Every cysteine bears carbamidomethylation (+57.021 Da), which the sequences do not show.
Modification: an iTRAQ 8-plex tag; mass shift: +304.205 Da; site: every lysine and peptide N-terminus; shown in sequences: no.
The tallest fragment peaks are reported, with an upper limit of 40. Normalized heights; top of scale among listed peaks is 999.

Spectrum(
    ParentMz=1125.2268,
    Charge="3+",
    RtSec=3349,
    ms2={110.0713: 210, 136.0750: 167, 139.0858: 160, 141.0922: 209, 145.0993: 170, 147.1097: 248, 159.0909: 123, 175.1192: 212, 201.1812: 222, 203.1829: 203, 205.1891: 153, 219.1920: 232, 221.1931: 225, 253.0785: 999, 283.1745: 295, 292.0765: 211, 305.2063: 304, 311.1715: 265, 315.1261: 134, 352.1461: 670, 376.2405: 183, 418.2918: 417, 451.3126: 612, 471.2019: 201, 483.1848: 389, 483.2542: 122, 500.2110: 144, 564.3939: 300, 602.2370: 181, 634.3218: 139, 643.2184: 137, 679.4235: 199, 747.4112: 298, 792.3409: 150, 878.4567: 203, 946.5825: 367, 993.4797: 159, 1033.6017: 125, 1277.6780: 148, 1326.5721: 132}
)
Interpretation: AEEIMDM[Oxidation]ADQEGIMIVDESPAVDLK
Reliability: probable
PTMs: oxidation on M7
Error: -0.4 ppm
Intensity explained: 30%
Bonds covered: 12 of 24
Protein: Beta-glucuronidase (C7M84_021841, A0A423S8R7)
Residues: 313-337
Peptide ends: one end was not made by the enzyme
Fragment ions: 315.13 [internal-ADQ], 376.24 [b1], 451.31 [y1], 564.39 [y2], 634.32 [b3], 679.42 [y3], 747.41 [b4], 878.46 [b5], 946.58 [y6], 993.48 [b6], 1033.60 [y7], 1277.68 [y9], 1326.57 [b9]

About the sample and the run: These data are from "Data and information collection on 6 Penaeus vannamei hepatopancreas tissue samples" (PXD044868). The sample was taken from Penaeus vannamei. Conditions of this sample: material: hepatopancreas; treatment: white spot syndrome virus infection; time: 12 h post infection. Proteins were proteolysed with trypsin. These spectra were measured on Q Exactive HF.